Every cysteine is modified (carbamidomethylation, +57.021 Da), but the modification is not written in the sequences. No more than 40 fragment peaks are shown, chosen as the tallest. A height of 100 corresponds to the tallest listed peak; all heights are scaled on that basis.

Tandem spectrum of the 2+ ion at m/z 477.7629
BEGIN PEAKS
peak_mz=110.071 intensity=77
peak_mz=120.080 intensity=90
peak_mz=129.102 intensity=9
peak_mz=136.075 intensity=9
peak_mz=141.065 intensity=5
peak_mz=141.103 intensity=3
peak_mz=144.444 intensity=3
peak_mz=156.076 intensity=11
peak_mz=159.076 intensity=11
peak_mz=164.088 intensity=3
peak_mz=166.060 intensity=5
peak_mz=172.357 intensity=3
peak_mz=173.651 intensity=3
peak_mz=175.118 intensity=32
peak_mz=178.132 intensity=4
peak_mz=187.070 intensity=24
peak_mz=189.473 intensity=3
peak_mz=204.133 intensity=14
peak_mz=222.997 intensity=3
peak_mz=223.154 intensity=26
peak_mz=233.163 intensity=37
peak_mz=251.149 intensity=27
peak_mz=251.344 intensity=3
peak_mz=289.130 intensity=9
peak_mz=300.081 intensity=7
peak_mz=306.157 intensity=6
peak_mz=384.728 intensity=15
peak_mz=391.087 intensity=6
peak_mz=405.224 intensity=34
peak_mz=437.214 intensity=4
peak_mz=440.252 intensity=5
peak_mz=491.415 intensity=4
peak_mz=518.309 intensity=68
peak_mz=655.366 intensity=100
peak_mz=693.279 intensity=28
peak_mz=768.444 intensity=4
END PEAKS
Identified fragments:
y1 +R	175.118
y2 +M	306.157
y3 +V	405.224
y4 +I	518.309
y5 +H	655.366
y6 +L	768.444
y6(2+)	384.728
b2 +GE	187.070
b4 +LH	437.214
y2-NH3	289.130
a2	159.076
int(LH-CO)	223.154
int(LH)	251.149
immonium H	110.071
Proposed peptides: {"GELHIVMR": "very strong"}
Molecular formula: C41H71N13O11S
Theoretical neutral mass: 953.5117 Da
Bonds covered: 6 of 7
Neutral mass: 953.511 Da

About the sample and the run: organism=Saccharomycopsis capsularis. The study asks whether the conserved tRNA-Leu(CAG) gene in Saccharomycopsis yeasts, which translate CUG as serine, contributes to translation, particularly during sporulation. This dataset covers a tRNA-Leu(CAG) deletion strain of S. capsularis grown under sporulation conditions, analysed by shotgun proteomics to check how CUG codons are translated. Enzyme: trypsin. For these measurements the instrument was Q Exactive. Multiply charged fragments may be listed at their singly charged m/z, since the data were charge-deconvoluted.